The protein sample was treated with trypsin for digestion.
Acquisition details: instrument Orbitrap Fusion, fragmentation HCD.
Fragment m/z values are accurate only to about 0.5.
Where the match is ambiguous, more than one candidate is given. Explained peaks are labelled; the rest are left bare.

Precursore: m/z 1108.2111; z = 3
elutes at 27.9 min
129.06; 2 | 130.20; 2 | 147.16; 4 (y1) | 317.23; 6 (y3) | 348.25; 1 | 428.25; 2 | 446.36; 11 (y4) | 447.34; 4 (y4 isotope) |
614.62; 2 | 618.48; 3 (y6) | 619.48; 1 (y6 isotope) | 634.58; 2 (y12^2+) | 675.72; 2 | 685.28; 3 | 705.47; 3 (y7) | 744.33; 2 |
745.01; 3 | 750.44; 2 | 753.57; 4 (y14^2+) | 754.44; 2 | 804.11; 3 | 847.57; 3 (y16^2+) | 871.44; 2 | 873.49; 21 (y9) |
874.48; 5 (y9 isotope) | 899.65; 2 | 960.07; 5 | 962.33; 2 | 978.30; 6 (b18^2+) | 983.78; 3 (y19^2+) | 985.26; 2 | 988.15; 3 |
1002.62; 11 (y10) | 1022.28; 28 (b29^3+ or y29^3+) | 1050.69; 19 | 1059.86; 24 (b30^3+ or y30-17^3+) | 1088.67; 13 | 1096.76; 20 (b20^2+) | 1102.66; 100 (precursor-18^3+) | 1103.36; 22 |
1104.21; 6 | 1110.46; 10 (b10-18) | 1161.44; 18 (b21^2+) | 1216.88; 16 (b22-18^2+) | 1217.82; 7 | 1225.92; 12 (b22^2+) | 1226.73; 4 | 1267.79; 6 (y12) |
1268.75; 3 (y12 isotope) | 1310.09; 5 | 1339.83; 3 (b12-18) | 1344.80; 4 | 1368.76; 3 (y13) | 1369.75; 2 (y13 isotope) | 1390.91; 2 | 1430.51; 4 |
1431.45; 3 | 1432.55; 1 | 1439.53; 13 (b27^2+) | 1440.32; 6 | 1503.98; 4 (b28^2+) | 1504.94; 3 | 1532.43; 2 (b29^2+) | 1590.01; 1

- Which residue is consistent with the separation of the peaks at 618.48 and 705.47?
  Spacing 86.99 -> serine (S), residue mass 87.03.

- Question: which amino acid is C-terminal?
  Lysine, K.

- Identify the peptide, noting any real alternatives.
  EELSAVERLTQTSGQSTHTHKEPASGDEGIK [confident, 99%]

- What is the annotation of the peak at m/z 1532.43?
  m/z 1532.43, ion b29^2+, the first 29 residues (EELSAVERLTQTSGQSTHTHKEPASGDEG), charge 2+.

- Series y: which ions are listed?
  y1, y3, y4, y6, y7, y9, y10, y12, y13, y14, y16 and y19.